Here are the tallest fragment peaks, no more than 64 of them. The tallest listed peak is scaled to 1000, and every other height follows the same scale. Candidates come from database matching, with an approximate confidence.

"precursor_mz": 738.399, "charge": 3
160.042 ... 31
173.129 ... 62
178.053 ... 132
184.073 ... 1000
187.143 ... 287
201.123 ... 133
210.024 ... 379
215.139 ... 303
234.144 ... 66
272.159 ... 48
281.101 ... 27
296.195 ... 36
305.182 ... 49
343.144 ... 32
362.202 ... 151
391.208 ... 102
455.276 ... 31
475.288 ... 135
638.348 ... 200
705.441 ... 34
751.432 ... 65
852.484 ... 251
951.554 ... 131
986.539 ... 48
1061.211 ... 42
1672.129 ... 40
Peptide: TLLSPMNTFGSLVTLYLGASK
Chance of being right: 90%
Modifications: none; Chemical formula: C101H165N23O30S; Bond coverage: 9 of 20; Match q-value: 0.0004; Organism: Salmo salar; Specificity: one end was not made by the enzyme
Ions assigned:
ion	m/z
LS-CO internal	173.129
a(2)	187.143
LS internal	201.123
b(2)	215.139
y(2)	234.144
y(3)	305.182
PMN internal	343.144
y(4)	362.202
y(5)	475.288
y(6)	638.348
y(7)	751.432
y(8)	852.484
y(9)	951.554

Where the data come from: Sample from Salmo salar. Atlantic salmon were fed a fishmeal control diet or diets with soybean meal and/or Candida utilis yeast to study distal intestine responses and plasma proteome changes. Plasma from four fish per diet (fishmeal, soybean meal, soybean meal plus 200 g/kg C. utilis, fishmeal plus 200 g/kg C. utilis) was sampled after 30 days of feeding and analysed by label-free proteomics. Experimental condition: material: blood plasma. Digestion was done with trypsin. Measured on Q Exactive.